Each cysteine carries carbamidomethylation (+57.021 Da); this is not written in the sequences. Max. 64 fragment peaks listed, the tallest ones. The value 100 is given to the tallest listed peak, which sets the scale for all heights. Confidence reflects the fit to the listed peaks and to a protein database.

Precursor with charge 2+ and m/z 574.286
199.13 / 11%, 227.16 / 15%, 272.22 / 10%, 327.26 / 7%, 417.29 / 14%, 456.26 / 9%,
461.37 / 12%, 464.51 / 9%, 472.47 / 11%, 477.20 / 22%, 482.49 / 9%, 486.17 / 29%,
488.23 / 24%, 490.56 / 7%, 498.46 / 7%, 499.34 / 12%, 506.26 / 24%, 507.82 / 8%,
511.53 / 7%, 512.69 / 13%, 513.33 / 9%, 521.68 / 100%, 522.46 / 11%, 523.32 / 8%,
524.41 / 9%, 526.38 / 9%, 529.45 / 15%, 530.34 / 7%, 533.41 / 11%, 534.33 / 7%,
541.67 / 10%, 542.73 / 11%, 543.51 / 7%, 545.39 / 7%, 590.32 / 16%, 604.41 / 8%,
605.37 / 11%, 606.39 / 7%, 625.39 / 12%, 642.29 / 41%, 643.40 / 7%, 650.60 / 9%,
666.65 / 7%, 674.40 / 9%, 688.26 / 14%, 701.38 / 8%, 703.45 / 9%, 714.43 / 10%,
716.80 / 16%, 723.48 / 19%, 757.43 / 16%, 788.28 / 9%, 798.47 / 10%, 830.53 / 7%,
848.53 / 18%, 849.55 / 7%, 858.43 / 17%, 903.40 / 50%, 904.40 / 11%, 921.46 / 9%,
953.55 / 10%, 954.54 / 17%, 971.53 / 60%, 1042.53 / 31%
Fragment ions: y5 506.26, y8 +DNW 921.46, b2 +LL 227.16, b4 +DN 456.26, b5 +W 642.29, b6 +D 757.43, b7 +T 858.43, b8 +L 971.53, b9 +A 1042.53, y3-H2O 272.22, y5-H2O 488.23, y8-H2O 903.40, b5-NH3 625.39, b8-H2O 953.55, b8-NH3 954.54, a2 199.13, b5 iso1 643.40
Candidates:
1. LLDNWDTLAS: 99%
PTMs: none; Formula: C51H78N12O18; Calculated mass: 1146.5557 Da; Explained intensity: 38%; Bond coverage: 7 of 9; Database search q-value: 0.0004; Protein: Apolipoprotein A-I (APOA1, P15497); Position in protein: 69-78; Organism: Bos taurus; Cleavage: one end was not made by the enzyme; Order not fixed by the main ion series: D3-N4

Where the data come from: Species listed for the study: Mesomycoplasma hyopneumoniae 232 and Mycoplasma feriruminatoris. Experimental condition: strain: 232; material: cells; medium: Hayflick medium without glucose with 0.5% sodium pyruvate; time: 48 h growth. Digestion: trypsin. Instrument = LTQ Orbitrap Velos; fragmentation = CID. Fragment masses are of low resolution, good to about 0.5 m/z.